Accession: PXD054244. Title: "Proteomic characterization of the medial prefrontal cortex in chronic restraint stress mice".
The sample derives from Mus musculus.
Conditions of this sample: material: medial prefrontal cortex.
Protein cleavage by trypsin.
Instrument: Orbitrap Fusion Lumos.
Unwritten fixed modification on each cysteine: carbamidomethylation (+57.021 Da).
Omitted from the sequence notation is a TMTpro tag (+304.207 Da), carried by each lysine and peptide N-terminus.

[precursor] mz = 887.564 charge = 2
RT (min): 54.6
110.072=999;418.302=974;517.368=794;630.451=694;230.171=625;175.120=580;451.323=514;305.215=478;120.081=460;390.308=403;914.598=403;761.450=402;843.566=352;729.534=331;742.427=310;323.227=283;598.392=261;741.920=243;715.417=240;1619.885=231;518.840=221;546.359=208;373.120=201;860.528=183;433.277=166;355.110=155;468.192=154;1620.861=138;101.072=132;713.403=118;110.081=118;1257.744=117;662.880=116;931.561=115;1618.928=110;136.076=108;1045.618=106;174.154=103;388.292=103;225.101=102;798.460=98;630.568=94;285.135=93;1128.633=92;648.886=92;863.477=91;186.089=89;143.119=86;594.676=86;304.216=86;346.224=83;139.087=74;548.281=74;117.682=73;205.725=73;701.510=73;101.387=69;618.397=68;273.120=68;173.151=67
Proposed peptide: LVLVNAVYFK
Assignment confidence: 99%
Other contenders: none in contention
Monoisotopic mass: 1773.1050 Da
Matched intensity: 46%
Cleavages seen: 9 of 9
Residues whose order the peaks leave open: none
Peak annotations:
120.081 F immonium
136.076 Y immonium
186.089 int(NA)
305.215 tag ion
390.308 a1
418.302 b1
451.323 y1
517.368 b2
598.392 y2
630.451 b3
761.450 y3
843.566 b5
860.528 y4
914.598 b6
931.561 y5
1045.618 y6
1257.744 y8